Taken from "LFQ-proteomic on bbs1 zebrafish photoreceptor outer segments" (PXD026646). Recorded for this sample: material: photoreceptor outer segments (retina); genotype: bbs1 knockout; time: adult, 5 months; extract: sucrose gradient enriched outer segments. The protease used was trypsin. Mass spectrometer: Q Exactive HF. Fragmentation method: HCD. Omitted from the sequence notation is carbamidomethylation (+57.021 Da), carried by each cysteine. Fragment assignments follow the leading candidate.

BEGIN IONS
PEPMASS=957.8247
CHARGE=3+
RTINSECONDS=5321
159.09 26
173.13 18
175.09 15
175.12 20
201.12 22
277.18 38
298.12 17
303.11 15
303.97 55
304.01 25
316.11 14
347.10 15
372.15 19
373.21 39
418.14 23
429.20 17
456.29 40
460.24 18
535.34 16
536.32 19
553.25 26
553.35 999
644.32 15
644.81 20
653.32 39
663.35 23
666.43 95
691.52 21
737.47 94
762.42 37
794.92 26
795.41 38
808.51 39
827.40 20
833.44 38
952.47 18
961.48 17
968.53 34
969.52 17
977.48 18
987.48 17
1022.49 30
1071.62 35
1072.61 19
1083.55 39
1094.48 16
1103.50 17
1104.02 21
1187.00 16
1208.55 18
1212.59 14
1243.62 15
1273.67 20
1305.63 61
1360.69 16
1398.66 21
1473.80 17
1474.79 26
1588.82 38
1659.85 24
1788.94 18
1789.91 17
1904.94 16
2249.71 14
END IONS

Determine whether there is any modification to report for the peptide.
The answer is no.

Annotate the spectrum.
- a2+, 173.13
- y1+, 175.12
- b2+, 201.12
- y5++, 277.18
- int. CAA, 303.11
- int. DAE, 316.11
- int. DCA, 347.10
- int. DCAA, 418.14
- y4+, 456.29
- b9++, 536.32
- y5+, 553.35
- y6+, 666.43
- y7+, 737.47
- b6+, 762.42
- b14++, 794.92
- b14++ iso1, 795.41
- y8+, 808.51
- b17++, 952.47
- y9+, 968.53
- b9+, 1071.62
- y10+, 1083.55
- b20++, 1103.50
- y11+, 1212.59
- b11+, 1273.67
- b12+, 1360.69
- y13+, 1398.66
- b13+, 1473.80
- b14+, 1588.82
- b15+, 1659.85

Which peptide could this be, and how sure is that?
VTLEYRPVIDSSLDAEDCAAIPPAIR
ID confidence: near certain, 99%

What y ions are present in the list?
y1, y4, y5, y6, y7, y8, y9, y10, y11 and y13.

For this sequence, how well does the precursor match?
The theoretical m/z is 957.8234, which gives an error of +1.3 ppm.

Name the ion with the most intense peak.
The signal at m/z 553.35 is annotated y5+: the last 5 residues (PPAIR), charge 1+.

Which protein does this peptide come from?
Succinate dehydrogenase [ubiquinone] flavoprotein subunit, mitochondrial (sdha, Q7ZVF3), residues 634 to 659.